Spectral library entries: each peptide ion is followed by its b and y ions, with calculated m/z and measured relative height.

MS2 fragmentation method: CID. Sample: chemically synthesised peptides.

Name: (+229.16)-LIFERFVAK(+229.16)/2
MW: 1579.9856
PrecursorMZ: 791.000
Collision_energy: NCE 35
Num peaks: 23
343.254 84 b1
376.276 93 y1
425.279 36 y5 2+
444.779 7 b5 2+
447.313 57 y2
456.338 67 b2
489.800 20 y6 2+
518.313 7 b6 2+
546.381 39 y3
563.335 13 y7 2+
567.847 16 b7 2+
603.407 48 b3
619.877 16 y8 2+
693.450 87 y4
732.449 100 b4
849.551 92 y5
888.550 43 b5
978.593 23 y6
1035.619 13 b6
1125.662 69 y7
1134.687 30 b7
1205.724 66 b8
1238.746 71 y8

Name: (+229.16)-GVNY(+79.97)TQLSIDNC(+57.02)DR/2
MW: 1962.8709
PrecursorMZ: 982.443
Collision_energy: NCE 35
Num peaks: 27
287.192 5 b1
386.260 10 b2
440.185 4 y7 2+
450.177 4 y3
500.303 11 b3
564.219 100 y4
679.246 30 y5
743.333 14 b4
789.816 2 y12 2+
792.331 18 y6
839.351 3 y13 2+
844.380 16 b5
879.362 51 y7
972.439 39 b6
992.447 14 y8
1085.523 54 b7
1120.505 9 y9
1172.555 6 b8
1221.553 14 y10
1285.639 16 b9
1400.666 93 b10
1464.583 4 y11
1514.709 7 b11
1578.625 14 y12
1674.740 3 b12
1677.694 4 y13
1789.767 30 b13

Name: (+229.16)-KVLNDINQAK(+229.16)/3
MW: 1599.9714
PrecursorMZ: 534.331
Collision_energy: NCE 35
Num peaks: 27
229.170 2 b2 2+
285.712 2 b3 2+
288.189 6 y3 2+
342.734 3 b4 2+
345.211 37 y4 2+
358.265 2 b1
376.276 100 y1
400.247 20 b5 2+
401.753 15 y5 2+
447.313 80 y2
456.789 60 b6 2+
457.334 45 b2
459.266 9 y6 2+
513.811 70 b7 2+
516.288 56 y7 2+
570.418 12 b3
572.830 4 y8 2+
575.371 24 y3
577.840 62 b8 2+
613.359 86 b9 2+
622.364 7 y9 2+
684.461 6 b4
689.414 50 y4
799.488 10 b5
802.498 2 y5
912.572 26 b6
1026.615 3 b7

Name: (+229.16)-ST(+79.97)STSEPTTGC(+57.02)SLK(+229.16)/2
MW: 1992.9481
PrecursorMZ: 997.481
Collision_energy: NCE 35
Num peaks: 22
317.202 2 b1
376.276 12 y1
489.360 5 y2
498.216 14 b2
546.800 1 y8 2+
576.392 6 y3
585.248 2 b3
686.296 4 b4
736.422 5 y4
748.877 1 y12 2+
773.328 5 b5
793.444 12 y5
839.384 2 y13 2+
894.492 13 y6
902.371 30 b6
1092.592 100 y8
1100.471 2 b8
1221.635 15 y9
1308.667 18 y10
1409.714 13 y11
1496.746 47 y12
1618.687 2 b13

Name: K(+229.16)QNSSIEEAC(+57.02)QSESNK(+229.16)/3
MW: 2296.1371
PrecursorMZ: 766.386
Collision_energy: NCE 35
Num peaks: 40
289.179 3 y3 2+
344.203 3 b4 2+
376.276 48 y1
444.261 7 b6 2+
461.246 7 y6 2+
486.324 10 b2
490.319 48 y2
508.782 10 b7 2+
541.261 22 y7 2+
573.304 20 b8 2+
576.779 22 y8 2+
577.351 92 y3
600.367 42 b3
608.822 48 b9 2+
641.301 20 y9 2+
687.399 22 b4
688.838 62 b10 2+
705.822 33 y10 2+
706.393 55 y4
752.867 100 b11 2+
774.431 10 b5
793.425 78 y5
796.383 53 b12 2+
805.880 7 y12 2+
849.396 7 y13 2+
860.904 97 b13 2+
887.515 25 b6
904.420 70 b14 2+
906.418 5 y14 2+
921.484 25 y6
961.442 72 b15 2+
970.447 60 y15 2+
1016.557 12 b7
1081.515 25 y7
1145.600 12 b8
1152.552 10 y8
1216.637 20 b9
1281.594 3 y9
1376.668 10 b10
1410.637 2 y10

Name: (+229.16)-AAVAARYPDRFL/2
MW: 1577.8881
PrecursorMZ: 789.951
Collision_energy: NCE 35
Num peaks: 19
301.207 8 b1
372.244 8 b2
385.248 1 b6 2+
435.271 56 y3
471.313 11 b3
515.306 3 b8 2+
542.350 6 b4
550.298 3 y4
572.819 37 b9 2+
604.333 1 y10 2+
613.387 8 b5
639.851 3 y11 2+
647.351 8 y5
650.870 33 b10 2+
724.404 72 b11 2+
769.488 42 b6
810.414 11 y6
932.552 6 b7
1144.631 100 b9

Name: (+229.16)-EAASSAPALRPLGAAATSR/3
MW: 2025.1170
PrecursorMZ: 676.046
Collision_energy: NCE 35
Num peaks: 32
262.151 1 y2
359.213 18 b1
363.199 1 y3
373.711 3 y8 2+
422.238 13 y9 2+
430.250 11 b2
434.236 4 y4
500.288 2 y10 2+
501.287 12 b3
505.273 5 y5
556.830 4 y11 2+
576.310 7 y6
588.319 10 b4
592.349 58 y12 2+
633.331 21 y7
640.862 24 b11 2+
697.404 4 b12 2+
719.910 10 y15 2+
725.914 6 b13 2+
746.416 45 y8
761.433 14 b14 2+
763.426 25 y16 2+
796.952 35 b15 2+
798.944 15 y17 2+
832.470 20 b16 2+
834.463 73 y18 2+
843.468 100 y9
882.994 28 b17 2+
914.478 14 b8
926.510 40 b18 2+
999.569 1 y10
1027.562 6 b9

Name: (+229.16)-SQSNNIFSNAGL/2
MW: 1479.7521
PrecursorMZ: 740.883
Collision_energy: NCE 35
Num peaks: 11
374.203 4 y4
445.261 13 b2
461.235 22 y5
608.304 52 y6
721.388 4 y7
760.379 9 b5
873.463 100 b6
1020.531 61 b7
1036.506 9 y10
1107.563 17 b8
1221.606 13 b9